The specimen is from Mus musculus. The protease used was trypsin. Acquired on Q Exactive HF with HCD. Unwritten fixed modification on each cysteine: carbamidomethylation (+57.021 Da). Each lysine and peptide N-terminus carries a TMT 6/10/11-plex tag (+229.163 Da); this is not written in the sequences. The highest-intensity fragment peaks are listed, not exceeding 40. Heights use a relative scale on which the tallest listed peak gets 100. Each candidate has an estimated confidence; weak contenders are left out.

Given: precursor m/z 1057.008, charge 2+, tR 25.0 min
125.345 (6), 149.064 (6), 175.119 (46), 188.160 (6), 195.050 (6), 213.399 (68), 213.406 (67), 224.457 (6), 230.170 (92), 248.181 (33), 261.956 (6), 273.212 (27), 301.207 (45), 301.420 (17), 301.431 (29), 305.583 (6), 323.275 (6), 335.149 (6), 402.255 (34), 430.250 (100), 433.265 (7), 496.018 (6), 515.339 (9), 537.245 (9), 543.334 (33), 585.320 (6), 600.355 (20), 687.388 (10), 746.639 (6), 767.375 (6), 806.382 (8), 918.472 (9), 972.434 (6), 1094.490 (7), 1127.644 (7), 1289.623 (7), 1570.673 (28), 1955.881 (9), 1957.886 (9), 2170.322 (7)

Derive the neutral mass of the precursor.
From (m/z − 1.00728) × 2 we get 2112.001 Da.

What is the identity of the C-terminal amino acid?
Arginine (R)

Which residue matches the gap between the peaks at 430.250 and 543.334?
They sit 113.084 apart, and that matches leucine or isoleucine (L/I) (residue mass 113.084).

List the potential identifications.
  AELGSGSSTGSSGPATTTCR | 99%

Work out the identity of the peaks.
430.25: b2
230.17: intact tag
175.12: y1
301.21: b1
402.26: a2
543.33: b3
1570.67: y17
273.21: a1
600.36: b4
687.39: b5
515.34: a3
918.47: b8
537.25: y4
806.38: y7
1094.49: y11
1289.62: b13-H2O
335.15: y2

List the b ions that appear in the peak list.
b1, b2, b3, b4, b5 and b8.

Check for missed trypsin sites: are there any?
None.

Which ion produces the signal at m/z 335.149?
m/z: 335.149 | Ion: y2 | Description: the last 2 residues (CR), charge 1+

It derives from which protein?
High affinity cAMP-specific and IBMX-insensitive 3',5'-cyclic phosphodiesterase 8B (Pde8b, E9Q4S1), residues 72 to 91.